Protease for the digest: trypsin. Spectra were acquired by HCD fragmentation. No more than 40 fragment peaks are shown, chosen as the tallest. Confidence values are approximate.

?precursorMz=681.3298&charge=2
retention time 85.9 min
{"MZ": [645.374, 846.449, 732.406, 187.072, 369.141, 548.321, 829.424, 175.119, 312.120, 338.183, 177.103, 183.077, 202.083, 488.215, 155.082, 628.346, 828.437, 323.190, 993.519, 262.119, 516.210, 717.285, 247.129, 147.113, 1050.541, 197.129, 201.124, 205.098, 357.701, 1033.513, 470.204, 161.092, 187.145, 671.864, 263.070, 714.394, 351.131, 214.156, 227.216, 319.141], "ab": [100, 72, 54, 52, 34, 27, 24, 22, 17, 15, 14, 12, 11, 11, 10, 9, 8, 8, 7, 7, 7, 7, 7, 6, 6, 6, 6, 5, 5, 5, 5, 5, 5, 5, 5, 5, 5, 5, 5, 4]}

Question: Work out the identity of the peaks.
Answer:
y1 +R 175.12
y2 +Y 338.18
y4 +PL 548.32
y5 +P 645.37
y6 +S 732.41
y7 +N 846.45
y8 +F 993.52
y9 +G 1050.54
b2 +[Gln->pyro-Glu]-QA 183.08
b3 +E 312.12
b4 +G 369.14
b5 +F 516.21
b7 +NS 717.29
y5-NH3 628.35
y6-H2O 714.39
y6-H2O++ 357.70
y7-H2O 828.44
y7-NH3 829.42
y9-NH3 1033.51
b4-H2O 351.13
a2 155.08
a5 488.22
GF-CO internal 177.10
EG internal 187.07
NS internal 202.08
GF internal 205.10
FN internal 262.12
GFN internal 319.14

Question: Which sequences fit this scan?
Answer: [Gln->pyro-Glu]-QAEGFNSPPLYR
Probability: 0.99

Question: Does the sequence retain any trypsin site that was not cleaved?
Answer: The peptide contains none.

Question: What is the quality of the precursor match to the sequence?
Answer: The error is +2.8 ppm relative to the theoretical m/z of 681.3279.

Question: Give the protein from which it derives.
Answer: Caprin-2 (caprin2, Q5RJ80), residues 519 to 530.